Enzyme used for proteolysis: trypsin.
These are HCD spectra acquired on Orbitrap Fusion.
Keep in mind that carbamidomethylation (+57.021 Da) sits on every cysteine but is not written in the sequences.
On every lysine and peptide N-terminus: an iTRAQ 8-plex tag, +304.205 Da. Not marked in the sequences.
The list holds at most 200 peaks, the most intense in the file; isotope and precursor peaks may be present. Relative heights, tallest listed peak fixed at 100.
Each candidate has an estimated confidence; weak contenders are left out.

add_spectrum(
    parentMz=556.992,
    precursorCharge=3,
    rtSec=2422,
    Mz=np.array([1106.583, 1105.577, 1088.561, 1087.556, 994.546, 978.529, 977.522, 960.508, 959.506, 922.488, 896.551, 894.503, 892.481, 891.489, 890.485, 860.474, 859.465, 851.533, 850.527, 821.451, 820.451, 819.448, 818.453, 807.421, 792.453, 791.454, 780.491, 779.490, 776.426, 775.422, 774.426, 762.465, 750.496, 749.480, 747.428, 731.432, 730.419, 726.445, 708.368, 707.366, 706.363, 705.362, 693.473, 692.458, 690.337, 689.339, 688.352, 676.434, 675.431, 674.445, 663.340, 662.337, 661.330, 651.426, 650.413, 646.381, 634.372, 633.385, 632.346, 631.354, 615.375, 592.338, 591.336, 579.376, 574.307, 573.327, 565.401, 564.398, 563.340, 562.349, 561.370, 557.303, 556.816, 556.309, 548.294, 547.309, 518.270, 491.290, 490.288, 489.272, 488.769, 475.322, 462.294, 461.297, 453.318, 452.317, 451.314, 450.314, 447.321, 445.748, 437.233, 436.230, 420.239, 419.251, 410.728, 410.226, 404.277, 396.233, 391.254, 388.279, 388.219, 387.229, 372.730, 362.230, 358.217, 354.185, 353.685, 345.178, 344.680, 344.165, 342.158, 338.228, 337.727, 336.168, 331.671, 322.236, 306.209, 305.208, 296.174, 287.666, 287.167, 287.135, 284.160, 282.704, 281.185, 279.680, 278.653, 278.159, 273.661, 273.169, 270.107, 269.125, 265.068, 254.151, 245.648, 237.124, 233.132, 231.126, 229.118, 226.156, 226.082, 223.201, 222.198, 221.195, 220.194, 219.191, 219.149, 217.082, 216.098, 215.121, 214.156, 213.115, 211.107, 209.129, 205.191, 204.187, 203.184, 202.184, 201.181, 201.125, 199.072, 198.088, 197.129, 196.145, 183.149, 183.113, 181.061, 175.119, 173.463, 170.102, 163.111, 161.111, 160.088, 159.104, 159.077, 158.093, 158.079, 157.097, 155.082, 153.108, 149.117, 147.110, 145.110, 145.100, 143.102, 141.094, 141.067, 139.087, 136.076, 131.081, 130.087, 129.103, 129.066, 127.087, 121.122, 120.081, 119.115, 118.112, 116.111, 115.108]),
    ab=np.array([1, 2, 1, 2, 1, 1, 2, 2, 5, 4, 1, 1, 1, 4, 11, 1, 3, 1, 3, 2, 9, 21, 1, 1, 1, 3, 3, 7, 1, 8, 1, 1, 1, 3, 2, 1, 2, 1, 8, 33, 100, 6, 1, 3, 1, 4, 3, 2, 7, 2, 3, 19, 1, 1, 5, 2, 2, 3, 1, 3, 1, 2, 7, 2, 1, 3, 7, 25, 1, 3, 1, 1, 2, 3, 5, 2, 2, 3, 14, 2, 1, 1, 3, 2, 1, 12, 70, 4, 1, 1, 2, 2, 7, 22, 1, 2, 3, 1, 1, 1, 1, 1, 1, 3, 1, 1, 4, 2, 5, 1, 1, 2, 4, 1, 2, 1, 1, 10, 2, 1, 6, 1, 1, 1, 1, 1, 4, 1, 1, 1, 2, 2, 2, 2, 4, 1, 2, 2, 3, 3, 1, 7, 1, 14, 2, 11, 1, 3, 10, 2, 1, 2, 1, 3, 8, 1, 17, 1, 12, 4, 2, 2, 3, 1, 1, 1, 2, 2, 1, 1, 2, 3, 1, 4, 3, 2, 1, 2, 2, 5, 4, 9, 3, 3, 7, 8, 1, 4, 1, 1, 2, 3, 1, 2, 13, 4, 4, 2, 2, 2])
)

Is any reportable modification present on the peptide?
No, none to report.

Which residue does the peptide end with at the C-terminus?
K, lysine.

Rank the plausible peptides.
NATDIASQIK
Probability correct: 99%

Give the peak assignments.
reporter ion: 115.108
reporter ion: 116.111
reporter ion: 118.112
reporter ion: 119.115
reporter ion: 121.122
internal-AS-CO: 131.081
internal-AS-H2O: 141.067
internal-AS: 159.077
internal-SQ-H2O: 198.088
internal-TD-H2O: 199.072
internal-SQ: 216.098
internal-TD: 217.082
internal-DI: 229.118
internal-ASQ-H2O: 269.125
y2++: 282.704
internal-ASQ: 287.135
a1: 391.254
b1: 419.251
y1: 451.314
y1 isotope: 452.317
y1 2nd isotope: 453.318
a2: 462.294
b2: 490.288
b2 isotope: 491.290
a3: 563.340
y2: 564.398
y2 isotope: 565.401
b3-H2O: 573.327
b3-NH3: 574.307
b3: 591.336
b3 isotope: 592.338
y3-H2O: 674.445
y3-NH3: 675.431
y3-NH3 isotope: 676.434
b4-H2O: 688.352
b4-NH3: 689.339
b4-NH3 isotope: 690.337
y3: 692.458
b4: 706.363
b4 isotope: 707.366
b4 2nd isotope: 708.368
y4-NH3: 762.465
y4: 779.490
y4 isotope: 780.491
a5: 791.454
a5 isotope: 792.453
b5: 819.448
b5 isotope: 820.451
b5 2nd isotope: 821.451
y5: 850.527
y5 isotope: 851.533
b6: 890.485
b6 isotope: 891.489
b7-H2O: 959.506
b7-H2O isotope: 960.508
b7: 977.522
b7 isotope: 978.529
b8-H2O: 1087.556
b8-H2O isotope: 1088.561
b8: 1105.577
b8 isotope: 1106.583
Looks chimeric with: DQNIFVAQK [z=3] - b2 548.294, y2 579.376, y3 650.413, b3 662.337, y4 749.480, b4 775.422, y5 896.551, b5 922.488